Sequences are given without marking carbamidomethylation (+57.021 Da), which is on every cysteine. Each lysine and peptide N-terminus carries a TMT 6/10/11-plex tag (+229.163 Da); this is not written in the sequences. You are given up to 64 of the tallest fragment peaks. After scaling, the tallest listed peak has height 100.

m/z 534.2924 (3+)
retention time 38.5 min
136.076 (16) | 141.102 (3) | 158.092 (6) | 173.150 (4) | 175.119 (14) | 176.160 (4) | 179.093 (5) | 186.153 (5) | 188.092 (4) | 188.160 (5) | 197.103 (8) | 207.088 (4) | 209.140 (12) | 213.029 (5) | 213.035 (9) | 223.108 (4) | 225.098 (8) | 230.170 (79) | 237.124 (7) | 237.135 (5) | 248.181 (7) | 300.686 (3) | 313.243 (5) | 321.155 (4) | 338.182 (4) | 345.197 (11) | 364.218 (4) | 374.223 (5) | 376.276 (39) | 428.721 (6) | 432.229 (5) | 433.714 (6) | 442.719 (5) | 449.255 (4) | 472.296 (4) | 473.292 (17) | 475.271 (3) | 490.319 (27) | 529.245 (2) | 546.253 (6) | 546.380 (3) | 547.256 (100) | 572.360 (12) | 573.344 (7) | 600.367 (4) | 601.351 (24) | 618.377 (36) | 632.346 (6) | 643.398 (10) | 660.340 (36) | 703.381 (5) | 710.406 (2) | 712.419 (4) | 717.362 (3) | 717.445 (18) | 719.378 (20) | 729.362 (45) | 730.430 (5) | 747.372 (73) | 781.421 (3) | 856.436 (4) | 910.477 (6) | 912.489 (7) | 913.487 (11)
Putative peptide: DSDLSHVQNK
Conf.: 0.99
Next best: nothing close
Modified residues: only the fixed ones; Calculated monoisotopic mass: 1599.8622 Da; Mass error: -4.3 ppm; Share of listed intensity explained: 73%; Cleavages seen: 9 of 9; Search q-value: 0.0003; Source protein: Heterogeneous nuclear ribonucleoprotein Q (Syncrip, Q7TMK9); Organism: Mus musculus; Precursor neutral mass: 1599.855 Da
Ion assignments: internal-SH-CO at 197.10, internal-SH-H2O at 207.09, internal-HV-CO at 209.14, internal-SH at 225.10, intact tag at 230.17, internal-HV at 237.14, internal-LSH at 338.18, b1 at 345.20, y1 at 376.28, b2 at 432.23, b6-H2O(2+) at 433.71, b6(2+) at 442.72, y2-NH3 at 473.29, y2 at 490.32, b3-H2O at 529.25, b3 at 547.26, y3-H2O at 600.37, y3-NH3 at 601.35, y3 at 618.38, a4 at 632.35, b4 at 660.34, y4 at 717.45, a5 at 719.38, b5-H2O at 729.36, b5 at 747.37

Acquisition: The sample under study is from Mus musculus. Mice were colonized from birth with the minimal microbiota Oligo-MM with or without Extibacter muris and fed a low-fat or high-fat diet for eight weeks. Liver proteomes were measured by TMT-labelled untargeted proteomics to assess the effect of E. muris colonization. Recorded for this sample: material: liver. The proteins were cleaved with trypsin. Spectra were acquired on Q Exactive HF.